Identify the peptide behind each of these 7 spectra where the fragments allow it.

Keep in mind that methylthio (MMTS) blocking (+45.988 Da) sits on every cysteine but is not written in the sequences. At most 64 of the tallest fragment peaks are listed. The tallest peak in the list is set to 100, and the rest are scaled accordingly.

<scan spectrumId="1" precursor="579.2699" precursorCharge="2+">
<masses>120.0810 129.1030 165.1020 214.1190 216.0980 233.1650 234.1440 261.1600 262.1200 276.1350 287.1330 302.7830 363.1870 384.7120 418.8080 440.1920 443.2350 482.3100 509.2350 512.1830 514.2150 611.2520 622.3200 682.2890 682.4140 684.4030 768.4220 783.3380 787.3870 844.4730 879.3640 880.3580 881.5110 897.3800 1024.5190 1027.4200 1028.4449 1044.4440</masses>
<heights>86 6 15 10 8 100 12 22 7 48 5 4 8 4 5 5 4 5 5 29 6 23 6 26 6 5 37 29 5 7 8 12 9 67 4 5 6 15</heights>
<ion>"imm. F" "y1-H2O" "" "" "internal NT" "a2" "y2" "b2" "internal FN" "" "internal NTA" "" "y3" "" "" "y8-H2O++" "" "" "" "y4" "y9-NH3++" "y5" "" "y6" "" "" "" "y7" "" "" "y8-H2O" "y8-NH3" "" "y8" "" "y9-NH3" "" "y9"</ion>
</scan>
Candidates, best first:
#1 LFNTAVCESK (0.99)
Molecular formula: C49H80N12O16S2 | Intensity explained: 72% | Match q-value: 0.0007 | Residues the ladder does not order: S9-K10

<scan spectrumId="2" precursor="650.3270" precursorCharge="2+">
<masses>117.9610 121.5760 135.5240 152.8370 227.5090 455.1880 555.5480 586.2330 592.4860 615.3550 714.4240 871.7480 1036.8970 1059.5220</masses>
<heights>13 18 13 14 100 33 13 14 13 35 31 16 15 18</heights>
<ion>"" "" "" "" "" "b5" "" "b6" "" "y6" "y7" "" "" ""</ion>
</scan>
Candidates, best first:
#1 (pyro)-QASQGMVGQLAAR (0.90)
Molecular formula: C53H90N18O18S | Intensity explained: 33% | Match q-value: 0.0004 | Residues the ladder does not order: Q1-G5, G8-R13

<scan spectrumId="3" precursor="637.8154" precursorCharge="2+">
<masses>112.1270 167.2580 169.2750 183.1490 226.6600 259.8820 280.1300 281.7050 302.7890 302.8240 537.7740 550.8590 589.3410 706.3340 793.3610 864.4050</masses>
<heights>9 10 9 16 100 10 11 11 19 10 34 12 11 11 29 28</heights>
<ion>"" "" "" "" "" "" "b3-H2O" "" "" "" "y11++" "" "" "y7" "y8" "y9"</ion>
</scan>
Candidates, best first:
#1 EAPLASSANGTEK (0.90)
Molecular formula: C52H87N15O22 | Intensity explained: 34% | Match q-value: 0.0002 | Residues the ladder does not order: E1-A2, P3-L4, S7-K13

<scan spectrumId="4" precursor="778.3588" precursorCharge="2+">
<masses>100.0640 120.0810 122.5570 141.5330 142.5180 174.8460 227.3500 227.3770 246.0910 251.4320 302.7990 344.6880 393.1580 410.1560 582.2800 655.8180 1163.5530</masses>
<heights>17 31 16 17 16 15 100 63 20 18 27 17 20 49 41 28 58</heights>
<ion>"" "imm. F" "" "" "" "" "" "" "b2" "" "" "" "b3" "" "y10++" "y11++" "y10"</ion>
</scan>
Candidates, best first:
#1 NMFPPNLVEACFK (0.60)

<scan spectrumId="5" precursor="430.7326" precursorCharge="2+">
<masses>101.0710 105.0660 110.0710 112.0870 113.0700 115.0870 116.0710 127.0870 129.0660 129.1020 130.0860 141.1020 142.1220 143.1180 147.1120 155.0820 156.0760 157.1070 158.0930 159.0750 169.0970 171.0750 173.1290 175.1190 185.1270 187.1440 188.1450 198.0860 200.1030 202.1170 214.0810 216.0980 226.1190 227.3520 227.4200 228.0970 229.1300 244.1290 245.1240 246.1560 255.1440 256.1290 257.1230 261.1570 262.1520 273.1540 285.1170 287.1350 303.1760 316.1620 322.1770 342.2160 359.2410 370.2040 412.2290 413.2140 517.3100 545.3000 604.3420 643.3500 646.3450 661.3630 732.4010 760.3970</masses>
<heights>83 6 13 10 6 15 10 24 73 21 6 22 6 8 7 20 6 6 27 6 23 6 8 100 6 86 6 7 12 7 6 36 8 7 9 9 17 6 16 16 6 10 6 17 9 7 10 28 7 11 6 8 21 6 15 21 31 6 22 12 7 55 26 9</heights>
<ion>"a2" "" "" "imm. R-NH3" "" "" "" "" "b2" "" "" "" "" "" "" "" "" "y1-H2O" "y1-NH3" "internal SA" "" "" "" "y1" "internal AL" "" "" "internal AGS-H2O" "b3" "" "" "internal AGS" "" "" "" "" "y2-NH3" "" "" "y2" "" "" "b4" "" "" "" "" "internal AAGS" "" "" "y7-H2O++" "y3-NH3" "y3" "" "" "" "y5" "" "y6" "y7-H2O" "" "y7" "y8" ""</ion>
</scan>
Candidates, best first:
#1 GAAGSSALAR (0.99)
Molecular formula: C34H61N13O13 | Intensity explained: 55% | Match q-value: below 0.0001 | Residues the ladder does not order: G1-A2, S6-A7

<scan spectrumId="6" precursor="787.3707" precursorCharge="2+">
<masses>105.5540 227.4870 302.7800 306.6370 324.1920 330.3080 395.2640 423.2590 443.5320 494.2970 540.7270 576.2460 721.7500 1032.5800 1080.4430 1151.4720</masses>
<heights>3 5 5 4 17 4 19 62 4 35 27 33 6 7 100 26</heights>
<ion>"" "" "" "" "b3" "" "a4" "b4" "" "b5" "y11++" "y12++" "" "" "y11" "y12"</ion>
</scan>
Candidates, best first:
#1 (pyro)-QVLVAPGNAGTACSEK (0.60)

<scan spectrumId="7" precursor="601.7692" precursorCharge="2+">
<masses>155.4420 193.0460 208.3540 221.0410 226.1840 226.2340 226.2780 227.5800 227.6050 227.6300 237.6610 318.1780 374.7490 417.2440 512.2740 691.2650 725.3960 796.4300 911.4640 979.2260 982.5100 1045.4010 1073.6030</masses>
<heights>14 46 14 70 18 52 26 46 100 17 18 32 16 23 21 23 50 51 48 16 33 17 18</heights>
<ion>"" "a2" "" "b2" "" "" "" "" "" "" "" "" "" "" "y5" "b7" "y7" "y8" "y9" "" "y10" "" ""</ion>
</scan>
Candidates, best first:
#1 CAADAGRPPGEL (0.90)
Molecular formula: C48H79N15O17S2 | Intensity explained: 44% | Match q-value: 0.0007 | Residues the ladder does not order: C1-A2, G6-R7, P8-L12

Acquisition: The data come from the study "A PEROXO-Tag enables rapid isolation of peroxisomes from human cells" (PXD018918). The sample comes from Homo sapiens. Recorded for this sample: strain: HEK293T; material: whole-cell lysate; extract: none (whole-cell digest); pool: Control-PEROXO and HA-PEROXO cells combined, high pH fractionated. Cleavage enzyme: trypsin. Acquisition instrument: Q Exactive HF-X.